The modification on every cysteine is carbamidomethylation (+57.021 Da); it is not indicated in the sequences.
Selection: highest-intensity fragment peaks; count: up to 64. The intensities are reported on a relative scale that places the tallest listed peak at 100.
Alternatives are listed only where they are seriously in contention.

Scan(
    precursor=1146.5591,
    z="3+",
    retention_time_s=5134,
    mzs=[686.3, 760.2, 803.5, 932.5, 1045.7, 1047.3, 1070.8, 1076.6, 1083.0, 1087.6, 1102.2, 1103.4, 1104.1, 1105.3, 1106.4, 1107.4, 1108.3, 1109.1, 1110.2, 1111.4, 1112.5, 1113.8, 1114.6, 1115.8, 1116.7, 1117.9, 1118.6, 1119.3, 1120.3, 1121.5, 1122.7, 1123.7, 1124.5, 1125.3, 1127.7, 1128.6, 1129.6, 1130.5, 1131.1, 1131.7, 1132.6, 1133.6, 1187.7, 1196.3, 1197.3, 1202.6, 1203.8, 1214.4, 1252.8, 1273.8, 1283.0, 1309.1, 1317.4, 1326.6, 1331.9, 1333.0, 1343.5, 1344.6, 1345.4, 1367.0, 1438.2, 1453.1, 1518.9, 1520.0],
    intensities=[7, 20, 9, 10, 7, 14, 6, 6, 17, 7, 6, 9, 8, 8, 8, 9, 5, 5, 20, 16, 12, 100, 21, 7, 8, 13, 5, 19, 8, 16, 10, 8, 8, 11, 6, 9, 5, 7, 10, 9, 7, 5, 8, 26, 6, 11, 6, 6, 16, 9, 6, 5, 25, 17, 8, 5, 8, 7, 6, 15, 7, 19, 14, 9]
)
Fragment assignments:
1047.3,y20(2+)
1083.0,y21(2+)
1131.1,y22-H2O(2+)
1326.6,b13-H2O
1453.1,y28(2+)
ID: CAMGITAVEILNACDEAVPAAVDSLSHPAVN[Deamidated]LK
Match confidence: very low, 30%
Other possibilities: CAMGITAVEILN[Deamidated]ACDEAVPAAVDSLSHPAVNLK (very low, 15%); CAMGITAVEILNACDEAVPAAVDSLSHPAVNLK selected as M+1 (very low, 5%); anything else (low, 50%)

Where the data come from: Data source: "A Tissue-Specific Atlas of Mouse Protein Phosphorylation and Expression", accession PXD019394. The sample under study is from Mus musculus. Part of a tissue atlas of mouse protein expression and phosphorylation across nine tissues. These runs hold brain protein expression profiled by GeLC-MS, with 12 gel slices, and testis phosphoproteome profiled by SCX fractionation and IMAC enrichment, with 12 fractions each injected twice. Experimental condition: run type: fraction series; material: brain; extract: whole proteome, in-gel tryptic digest; fraction: 3. Peptides were produced with trypsin as the protease. How were the spectra acquired? On LTQ Orbitrap, using CID. Fragments were measured at unit resolution, so match them within 0.5 m/z.